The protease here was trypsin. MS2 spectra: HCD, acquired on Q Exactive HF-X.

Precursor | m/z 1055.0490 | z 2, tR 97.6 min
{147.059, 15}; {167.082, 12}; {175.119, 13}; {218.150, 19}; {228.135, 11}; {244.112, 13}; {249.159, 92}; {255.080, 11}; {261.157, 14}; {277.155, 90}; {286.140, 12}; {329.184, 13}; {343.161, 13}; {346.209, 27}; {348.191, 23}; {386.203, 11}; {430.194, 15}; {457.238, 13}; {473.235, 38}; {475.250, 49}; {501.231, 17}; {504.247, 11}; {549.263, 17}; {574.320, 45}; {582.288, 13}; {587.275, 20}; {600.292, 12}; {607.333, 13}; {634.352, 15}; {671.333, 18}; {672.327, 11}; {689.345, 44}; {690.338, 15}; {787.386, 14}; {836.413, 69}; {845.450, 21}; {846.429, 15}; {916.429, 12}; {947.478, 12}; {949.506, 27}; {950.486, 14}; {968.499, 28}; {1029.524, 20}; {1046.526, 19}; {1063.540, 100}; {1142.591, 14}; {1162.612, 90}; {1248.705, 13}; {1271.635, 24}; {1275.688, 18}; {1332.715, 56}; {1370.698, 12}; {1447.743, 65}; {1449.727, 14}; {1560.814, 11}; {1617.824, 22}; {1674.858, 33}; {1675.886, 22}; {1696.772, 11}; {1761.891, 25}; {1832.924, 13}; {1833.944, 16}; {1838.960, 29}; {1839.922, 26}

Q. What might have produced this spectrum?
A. YLASGGLDGLVNIFDVEQAK
Match confidence: 99%

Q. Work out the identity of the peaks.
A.
218.150  y2+
346.209  y3+
475.250  y4+
574.320  y5+
689.345  y6+
836.413  y7+
949.506  y8+
1063.540  y9+
1162.612  y10+
1275.688  y11+
1332.715  y12+
1447.743  y13+
1560.814  y14+
1617.824  y15+
1674.858  y16+
1761.891  y17+
1832.924  y18+
277.155  b2+
348.191  b3+
549.263  b6+
947.478  b10+
329.184  y3-NH3+
457.238  y4-H2O+
671.333  y6-H2O+
672.327  y6-NH3+
1142.591  b12-H2O+
249.159  a2+
1046.526  p-NH3++
228.135  int NI
261.157  int IF
286.140  int GLD
343.161  int GGLD